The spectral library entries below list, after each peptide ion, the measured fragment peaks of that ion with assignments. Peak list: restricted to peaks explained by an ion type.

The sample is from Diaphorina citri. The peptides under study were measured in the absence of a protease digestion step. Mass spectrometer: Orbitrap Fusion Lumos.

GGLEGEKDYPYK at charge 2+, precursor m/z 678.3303
102.055, 0.074 "immonium E"
129.103, 0.657 "y1-H2O"
130.087, 0.274 "y1-NH3"
136.076, 0.193 "immonium Y"
147.113, 0.531 "y1"
200.140, 0.095 "a3"
228.135, 0.499 "b3"
233.129, 0.165 "internal-YP-CO"
243.134, 0.148 "internal-LE"
261.124, 0.171 "internal-YP"
310.177, 0.348 "y2"
329.183, 0.115 "a4"
357.178, 0.112 "b4"
389.220, 0.152 "y3-H2O"
407.231, 0.837 "y3"
430.197, 0.090 "internal-GEKD"
500.244, 0.146 "y8++"
515.234, 0.062 "b10-NH3++"
543.241, 0.094 "b6"
552.283, 0.065 "y4-H2O"
555.760, 0.226 "y9-H2O++"
564.765, 0.232 "y9++"
570.294, 0.752 "y4"
621.306, 0.176 "y10++"
649.821, 0.111 "y11++"
669.326, 0.184 "parent-H2O++"
685.320, 0.214 "y5"
768.353, 0.159 "b8-H2O"
786.364, 0.517 "b8"
813.417, 0.323 "y6"
921.432, 0.150 "a9"
931.422, 0.128 "b9-H2O"
942.455, 0.135 "y7"
949.426, 0.686 "b9"
999.480, 1.000 "y8"
1046.477, 0.090 "b10"
1110.514, 0.175 "y9-H2O"
1128.521, 0.463 "y9"
1209.550, 0.138 "b11"
Chance of being right: 99%

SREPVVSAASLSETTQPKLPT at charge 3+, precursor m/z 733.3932
101.071, 0.064 "immonium Q"
173.128, 0.239 "internal-SL-CO"
199.107, 0.108 "y2-H2O"
201.123, 0.105 "internal-SL"
217.118, 1.000 "y2"
226.155, 0.572 "internal-PK"
230.113, 0.060 "internal-TQ"
330.202, 0.115 "y3"
339.238, 0.337 "internal-PKL"
404.718, 0.125 "b8-H2O++"
413.724, 0.059 "b8++"
449.238, 0.075 "b9++"
483.753, 0.128 "b10-H2O++"
492.759, 0.084 "b10++"
540.293, 0.054 "b11-H2O++"
555.350, 0.401 "y5"
569.301, 0.121 "b5"
583.813, 0.054 "b12-H2O++"
668.373, 0.231 "b6"
737.394, 0.063 "b7-H2O"
749.377, 0.053 "b15-H2O++"
755.406, 0.114 "b7"
826.442, 0.146 "b8"
869.482, 0.060 "a9"
897.477, 0.201 "b9"
966.500, 0.240 "b10-H2O"
982.527, 0.114 "b19-H2O++"
984.510, 0.197 "b10"
991.531, 0.341 "b19++"
1069.602, 0.060 "a11"
1097.592, 0.148 "b11"
1101.577, 0.111 "y10"
1184.620, 0.064 "b12"
1313.672, 0.063 "b13"
1643.824, 0.167 "b16"
Chance of being right: 99%

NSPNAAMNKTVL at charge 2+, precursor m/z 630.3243
132.102, 0.307 "y1"
174.087, 0.947 "a2"
202.082, 0.714 "b2"
231.170, 0.455 "y2"
283.140, 0.996 "internal-PNA"
467.188, 0.176 "b5-NH3"
484.217, 0.178 "b5"
485.217, 0.198 "internal-PNAAM"
529.787, 1.000 "y10++"
538.226, 0.184 "b6-NH3"
574.356, 0.199 "y5"
599.258, 0.190 "internal-PNAAMN"
705.397, 0.383 "y6"
776.436, 0.404 "y7"
847.472, 0.390 "y8"
961.511, 0.383 "y9"
1011.469, 0.204 "b10-H2O"
1012.459, 0.183 "b10-NH3"
1029.476, 0.246 "b10"
1058.568, 0.614 "y10"
Chance of being right: 99%

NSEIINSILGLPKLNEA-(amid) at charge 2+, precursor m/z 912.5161
102.055, 0.061 "immonium E"
184.071, 0.057 "b2-H2O"
185.056, 0.043 "b2-NH3"
202.082, 0.505 "b2"
226.155, 0.242 "internal-PK"
228.134, 0.057 "internal-IN"
244.092, 0.059 "internal-NE"
297.156, 0.049 "internal-INS-H2O"
313.113, 0.119 "b3-H2O"
315.129, 0.040 "y3-NH3"
315.167, 0.068 "internal-INS"
330.166, 0.060 "internal-SEI"
331.124, 0.633 "b3"
339.239, 0.070 "internal-LPK"
416.213, 0.049 "a4"
426.195, 0.073 "b4-H2O"
427.181, 0.080 "b4-NH3"
444.208, 0.463 "b4"
453.285, 0.049 "internal-PKLN"
539.281, 0.060 "b5-H2O"
540.270, 0.047 "b5-NH3"
557.292, 0.125 "b5"
582.325, 0.238 "internal-PKLNE"
625.362, 0.069 "y12-H2O++"
653.361, 0.543 "y6-NH3"
670.388, 1.000 "y6"
740.354, 0.082 "b7-H2O"
741.344, 0.079 "b7-NH3"
758.366, 0.086 "b7"
766.447, 0.050 "y7-NH3"
783.474, 0.096 "y7"
823.466, 0.130 "y8-NH3"
840.493, 0.313 "y8"
853.440, 0.074 "b8-H2O"
854.431, 0.061 "b8-NH3"
871.457, 0.043 "b8"
936.557, 0.130 "y9-NH3"
953.578, 0.293 "y9"
1024.531, 0.043 "b10-NH3"
1041.553, 0.039 "b10"
1066.663, 0.087 "y10"
1153.694, 0.108 "y11"
1250.716, 0.068 "y12-NH3"
1267.735, 0.197 "y12"
1363.797, 0.049 "y13-NH3"
1380.817, 0.137 "y13"
1493.898, 0.040 "y14"
Chance of being right: 99%